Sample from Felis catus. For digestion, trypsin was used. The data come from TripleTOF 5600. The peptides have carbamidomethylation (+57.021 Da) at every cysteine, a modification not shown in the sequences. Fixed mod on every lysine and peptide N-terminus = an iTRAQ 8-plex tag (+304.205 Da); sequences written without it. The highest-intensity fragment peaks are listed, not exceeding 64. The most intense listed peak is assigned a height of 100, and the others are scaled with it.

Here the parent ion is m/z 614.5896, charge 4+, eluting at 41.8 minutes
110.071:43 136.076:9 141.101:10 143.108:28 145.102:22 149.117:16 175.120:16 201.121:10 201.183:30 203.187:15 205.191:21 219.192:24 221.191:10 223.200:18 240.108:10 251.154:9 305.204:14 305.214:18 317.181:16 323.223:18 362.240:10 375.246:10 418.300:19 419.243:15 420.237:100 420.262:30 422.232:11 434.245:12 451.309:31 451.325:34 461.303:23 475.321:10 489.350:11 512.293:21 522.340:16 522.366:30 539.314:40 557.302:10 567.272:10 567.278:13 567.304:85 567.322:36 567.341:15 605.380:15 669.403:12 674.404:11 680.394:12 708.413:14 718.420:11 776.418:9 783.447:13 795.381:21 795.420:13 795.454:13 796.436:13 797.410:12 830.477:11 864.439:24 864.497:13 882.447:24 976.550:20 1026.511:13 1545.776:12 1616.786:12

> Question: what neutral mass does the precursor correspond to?
2454.329 Da, which is the difference m/z − 1.00728 multiplied by 4.

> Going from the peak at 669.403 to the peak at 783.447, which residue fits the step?
Gap of 114.044 observed, consistent with residue mass 114.043 for asparagine (N).

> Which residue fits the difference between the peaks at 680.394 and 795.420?
The two peaks differ by 115.026; this matches aspartate (D), residue mass 115.027.

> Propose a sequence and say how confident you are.
DFIDSLGLLHEQNM(+15.99)AK, probability 0.90

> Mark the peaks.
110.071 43 H immonium
136.076 9 none
141.101 10 none
143.108 28 none
145.102 22 none
149.117 16 none
175.120 16 none
201.121 10 none
201.183 30 none
203.187 15 none
205.191 21 none
219.192 24 none
221.191 10 none
223.200 18 none
240.108 10 none
251.154 9 none
305.204 14 none
305.214 18 cleaved tag
317.181 16 none
323.223 18 none
362.240 10 none
375.246 10 none
418.300 19 none
419.243 15 none
420.237 100 b1
420.262 30 none
422.232 11 none
434.245 12 none
451.309 31 none
451.325 34 y1
461.303 23 none
475.321 10 none
489.350 11 none
512.293 21 none
522.340 16 none
522.366 30 y2
539.314 40 a2
557.302 10 none
567.272 10 none
567.278 13 none
567.304 85 b2
567.322 36 none
567.341 15 none
605.380 15 none
669.403 12 y3
674.404 11 none
680.394 12 b3
708.413 14 none
718.420 11 none
776.418 9 none
783.447 13 y4
795.381 21 none
795.420 13 b4
795.454 13 none
796.436 13 none
797.410 12 none
830.477 11 none
864.439 24 b5-H2O
864.497 13 none
882.447 24 b5
976.550 20 none
1026.511 13 none
1545.776 12 none
1616.786 12 none

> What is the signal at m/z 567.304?
Assignment for m/z 567.304: b2, i.e. the first 2 residues (DF), charge 1+.

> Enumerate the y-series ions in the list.
y1, y2, y3 and y4.